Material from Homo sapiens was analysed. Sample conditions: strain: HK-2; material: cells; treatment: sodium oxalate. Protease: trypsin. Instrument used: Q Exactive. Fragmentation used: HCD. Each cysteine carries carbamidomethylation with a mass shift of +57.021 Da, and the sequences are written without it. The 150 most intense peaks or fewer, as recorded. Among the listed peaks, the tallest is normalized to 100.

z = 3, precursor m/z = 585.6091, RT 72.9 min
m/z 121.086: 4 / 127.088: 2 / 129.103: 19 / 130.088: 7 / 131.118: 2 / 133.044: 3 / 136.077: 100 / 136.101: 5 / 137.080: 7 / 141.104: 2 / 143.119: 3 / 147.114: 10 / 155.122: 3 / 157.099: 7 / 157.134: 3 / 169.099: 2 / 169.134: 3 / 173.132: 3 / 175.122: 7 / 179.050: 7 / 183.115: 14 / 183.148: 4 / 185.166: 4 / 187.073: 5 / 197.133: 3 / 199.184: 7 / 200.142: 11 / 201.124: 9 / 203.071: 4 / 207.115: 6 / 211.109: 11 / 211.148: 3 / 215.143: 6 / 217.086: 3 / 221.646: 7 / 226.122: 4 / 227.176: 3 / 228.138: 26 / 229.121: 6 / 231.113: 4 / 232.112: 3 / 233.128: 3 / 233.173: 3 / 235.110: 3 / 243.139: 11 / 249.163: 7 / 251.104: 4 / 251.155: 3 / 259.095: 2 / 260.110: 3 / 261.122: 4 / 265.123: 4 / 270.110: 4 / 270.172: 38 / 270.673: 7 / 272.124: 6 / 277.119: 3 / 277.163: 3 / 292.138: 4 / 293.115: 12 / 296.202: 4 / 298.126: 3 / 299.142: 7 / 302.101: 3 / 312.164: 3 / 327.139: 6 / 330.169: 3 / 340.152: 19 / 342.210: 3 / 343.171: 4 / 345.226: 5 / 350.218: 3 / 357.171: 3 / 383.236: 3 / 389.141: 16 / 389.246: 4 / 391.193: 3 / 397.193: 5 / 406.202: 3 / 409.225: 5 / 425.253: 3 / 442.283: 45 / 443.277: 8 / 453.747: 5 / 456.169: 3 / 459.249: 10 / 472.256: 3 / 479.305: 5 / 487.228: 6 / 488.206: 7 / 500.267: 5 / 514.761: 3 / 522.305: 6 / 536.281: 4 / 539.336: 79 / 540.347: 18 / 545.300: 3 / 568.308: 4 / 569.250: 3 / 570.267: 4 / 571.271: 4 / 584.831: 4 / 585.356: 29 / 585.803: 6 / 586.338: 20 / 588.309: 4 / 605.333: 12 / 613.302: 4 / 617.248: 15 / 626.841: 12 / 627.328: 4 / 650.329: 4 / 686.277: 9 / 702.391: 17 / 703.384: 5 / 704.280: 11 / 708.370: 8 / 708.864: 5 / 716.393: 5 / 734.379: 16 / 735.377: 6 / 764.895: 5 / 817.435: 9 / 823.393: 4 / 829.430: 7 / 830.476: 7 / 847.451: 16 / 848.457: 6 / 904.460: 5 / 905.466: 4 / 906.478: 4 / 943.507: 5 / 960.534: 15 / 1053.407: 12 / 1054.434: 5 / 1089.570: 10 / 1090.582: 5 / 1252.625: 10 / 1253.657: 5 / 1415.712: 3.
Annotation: {"133.044": "immonium C(cam)", "136.077": "immonium Y", "137.080": "immonium Y+i", "175.122": "y1", "221.646": "y4²⁺", "270.172": "y5²⁺", "270.673": "y5²⁺+i", "345.226": "y3", "389.141": "b3", "409.225": "y7²⁺", "425.253": "y4-NH3", "442.283": "y4", "488.206": "b4", "522.305": "y5-NH3", "539.336": "y5", "617.248": "b5", "686.277": "b6-H2O", "702.391": "y6", "704.280": "b6", "817.435": "y7", "904.460": "y8", "905.466": "y8+i", "906.478": "y8+2i", "1053.407": "b9"}
Call: PMCVESFSDYPPLGR
Confidence: high
Not ruled out: none close
Modifications: only the fixed ones | Cleavages seen: 11 of 14 | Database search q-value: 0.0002 | Precursor neutral mass: 1753.805 Da | Order not shown by the fragments: P1-C3, L13-G14